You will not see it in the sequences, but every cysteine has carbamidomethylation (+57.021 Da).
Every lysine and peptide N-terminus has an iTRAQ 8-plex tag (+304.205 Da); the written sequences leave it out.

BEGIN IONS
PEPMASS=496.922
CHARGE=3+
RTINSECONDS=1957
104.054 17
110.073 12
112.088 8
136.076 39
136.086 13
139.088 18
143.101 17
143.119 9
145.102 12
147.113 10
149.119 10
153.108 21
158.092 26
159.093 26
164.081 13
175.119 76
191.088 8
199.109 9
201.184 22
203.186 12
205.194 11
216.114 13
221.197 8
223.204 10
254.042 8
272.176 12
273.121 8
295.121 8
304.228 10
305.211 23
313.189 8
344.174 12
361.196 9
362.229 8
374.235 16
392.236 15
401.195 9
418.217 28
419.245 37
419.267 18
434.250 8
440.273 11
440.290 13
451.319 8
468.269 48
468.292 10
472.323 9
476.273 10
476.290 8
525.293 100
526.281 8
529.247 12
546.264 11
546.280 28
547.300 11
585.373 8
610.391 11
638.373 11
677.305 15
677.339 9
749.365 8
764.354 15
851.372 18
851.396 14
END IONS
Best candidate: YGLSSMQGWR
Confidence: 0.99
Also possible: nothing close
Modifications: only the fixed ones
Molecular formula: C59[13C]7H101N18[15N]O18S
Intensity explained: 52%
Bond coverage: 9 of 9
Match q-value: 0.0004
Measured neutral mass: 1487.744 Da
Matched peaks:
m/z 525.293: b2
m/z 175.119: y1
m/z 468.269: b1
m/z 136.076: Imm-Y
m/z 418.217: y3
m/z 546.280: y4
m/z 159.093: Imm-W
m/z 158.092: y1-NH3
m/z 305.211: tag ion
m/z 851.372: y7
m/z 104.054: Imm-M
m/z 677.305: y5
m/z 764.354: y6
m/z 344.174: y2-NH3
m/z 529.247: y4-NH3
m/z 440.273: a1
m/z 638.373: b3
m/z 610.391: a3
m/z 401.195: y3-NH3
m/z 361.196: y2
m/z 112.088: Imm-R-NH3

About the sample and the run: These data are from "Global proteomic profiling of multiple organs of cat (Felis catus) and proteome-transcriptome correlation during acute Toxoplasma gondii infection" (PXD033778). Taxonomy: Felis catus. Experimental condition: time: 7 days post-infection. Digestion was done with trypsin. Acquired on TripleTOF 5600.